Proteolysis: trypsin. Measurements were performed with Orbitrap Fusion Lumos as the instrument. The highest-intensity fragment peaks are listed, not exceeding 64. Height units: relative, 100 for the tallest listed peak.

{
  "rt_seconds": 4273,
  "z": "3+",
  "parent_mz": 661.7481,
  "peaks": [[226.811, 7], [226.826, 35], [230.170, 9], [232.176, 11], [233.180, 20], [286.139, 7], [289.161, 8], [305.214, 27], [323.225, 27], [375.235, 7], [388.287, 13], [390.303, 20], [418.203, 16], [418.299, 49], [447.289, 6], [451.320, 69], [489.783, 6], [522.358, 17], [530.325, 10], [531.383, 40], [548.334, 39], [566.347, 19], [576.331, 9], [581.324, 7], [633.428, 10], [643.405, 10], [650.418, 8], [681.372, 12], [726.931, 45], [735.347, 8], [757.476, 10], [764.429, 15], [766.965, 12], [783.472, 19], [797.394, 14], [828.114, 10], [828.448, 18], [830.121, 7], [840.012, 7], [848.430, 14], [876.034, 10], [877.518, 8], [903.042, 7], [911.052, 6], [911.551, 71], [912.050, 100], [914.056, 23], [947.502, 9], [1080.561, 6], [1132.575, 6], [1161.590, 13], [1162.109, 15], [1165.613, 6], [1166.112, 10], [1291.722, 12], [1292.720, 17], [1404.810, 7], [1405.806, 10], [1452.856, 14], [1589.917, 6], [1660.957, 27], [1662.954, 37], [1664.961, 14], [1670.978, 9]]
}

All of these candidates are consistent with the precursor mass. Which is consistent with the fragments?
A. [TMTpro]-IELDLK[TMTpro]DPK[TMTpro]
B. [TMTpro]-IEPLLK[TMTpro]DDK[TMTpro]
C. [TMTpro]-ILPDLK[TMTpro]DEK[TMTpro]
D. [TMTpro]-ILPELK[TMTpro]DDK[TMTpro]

Candidate D: [TMTpro]-ILPELK[TMTpro]DDK[TMTpro]. Matches among the b and y ions: 4 for A, 7 for B, 7 for C and 10 for D.

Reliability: confident
What each peak is: 451.320 (y1), 566.347 (y2), 681.372 (y3), 1452.856 (y7), 726.931 (y7++), 783.472 (y8++), 418.299 (b1), 531.383 (b2), 757.476 (b4), 766.965 (b8++), 548.334 (y2-H2O), 390.303 (a1), 305.214 (whole tag)